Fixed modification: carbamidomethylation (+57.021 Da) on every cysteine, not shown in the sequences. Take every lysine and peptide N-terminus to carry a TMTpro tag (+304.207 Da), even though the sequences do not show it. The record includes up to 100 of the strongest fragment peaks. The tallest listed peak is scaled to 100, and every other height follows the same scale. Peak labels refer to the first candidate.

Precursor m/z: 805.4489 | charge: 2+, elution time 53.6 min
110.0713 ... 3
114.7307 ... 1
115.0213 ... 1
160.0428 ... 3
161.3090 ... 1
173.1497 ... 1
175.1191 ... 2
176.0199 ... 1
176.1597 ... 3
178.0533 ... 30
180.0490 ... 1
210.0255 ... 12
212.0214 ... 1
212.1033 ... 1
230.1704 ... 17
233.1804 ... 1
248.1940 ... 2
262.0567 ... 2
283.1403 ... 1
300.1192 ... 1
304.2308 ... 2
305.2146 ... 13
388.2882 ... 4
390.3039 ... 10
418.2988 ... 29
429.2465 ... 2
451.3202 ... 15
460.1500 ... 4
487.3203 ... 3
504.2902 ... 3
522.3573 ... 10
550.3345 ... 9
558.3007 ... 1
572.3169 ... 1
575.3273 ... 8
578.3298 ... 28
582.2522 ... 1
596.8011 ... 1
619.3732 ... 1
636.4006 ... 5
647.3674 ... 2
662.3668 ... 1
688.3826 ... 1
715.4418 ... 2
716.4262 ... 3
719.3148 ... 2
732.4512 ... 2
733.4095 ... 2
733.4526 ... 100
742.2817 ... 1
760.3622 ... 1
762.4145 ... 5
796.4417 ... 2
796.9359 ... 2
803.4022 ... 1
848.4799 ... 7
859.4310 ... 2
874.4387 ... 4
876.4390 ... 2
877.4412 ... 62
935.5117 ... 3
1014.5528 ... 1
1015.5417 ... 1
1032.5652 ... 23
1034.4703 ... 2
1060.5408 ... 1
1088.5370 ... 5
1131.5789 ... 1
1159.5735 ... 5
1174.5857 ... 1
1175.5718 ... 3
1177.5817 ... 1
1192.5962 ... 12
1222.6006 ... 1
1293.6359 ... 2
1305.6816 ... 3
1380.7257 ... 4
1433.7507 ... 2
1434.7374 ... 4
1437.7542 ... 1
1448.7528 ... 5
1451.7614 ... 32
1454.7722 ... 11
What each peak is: y4 = 733.4526, b5 = 877.4412, b1 = 418.2988, b2 = 578.3298, y7 = 1032.5652, y1 = 451.3202, intact tag = 305.2146, y8 = 1192.5962, a1 = 390.3039, y2 = 522.3573, a2 = 550.3345, y5 = 848.4799, b4 = 762.4145, b8 = 1159.5735, b7 = 1088.5370, y3 = 636.4006, internal CPSD = 460.1500, y4-NH3 = 716.4262, y6 = 935.5117, y8-NH3 = 1175.5718, b5-H2O = 859.4310, parent-NH3(2+) = 796.9359, y4-H2O = 715.4418, parent-H2O(2+) = 796.4417, y7-H2O = 1014.5528, y3-NH3 = 619.3732, y7-NH3 = 1015.5417, internal PSD = 300.1192, y8(2+) = 596.8011, internal PSDPNA = 582.2522, a8 = 1131.5789, y8-H2O = 1174.5857, internal PNA = 283.1403, internal PN = 212.1033, a7 = 1060.5408
Peptide call: LCPSDPNAK
Confidence: very high, 99%
Competing matches: n/a
Molecular formula: C57[13C]14H118N14[15N]4O21S
Precursor error: +2.6 ppm
Backbone bonds with an ion: 8 of 8
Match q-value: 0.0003
Protein: Mitochondrial thiamine pyrophosphate carrier (Slc25a19, Q9DAM5)
Organism: Mus musculus

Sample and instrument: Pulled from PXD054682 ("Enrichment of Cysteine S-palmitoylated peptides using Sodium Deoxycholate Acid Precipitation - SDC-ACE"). Organisms in this study: Acyrthosiphon pisum and Mus musculus. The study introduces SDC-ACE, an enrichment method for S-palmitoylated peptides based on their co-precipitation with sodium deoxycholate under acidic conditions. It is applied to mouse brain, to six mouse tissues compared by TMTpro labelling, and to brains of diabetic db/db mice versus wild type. Sample conditions: material: tissue membrane protein fraction (pooled TMT mix of six tissues); tmt channels: kidney, heart, brain, liver, brown adipose tissue, white adipose tissue (2 replicates each), tissue mixture; extract: SDC-ACE enriched de-palmitoylated peptides; method: TMTpro labelling, high pH RP fractionation, Orbitrap Exploris 480, HCD; fraction: high pH fraction 05. The protease used was trypsin. The method of fragmentation was HCD.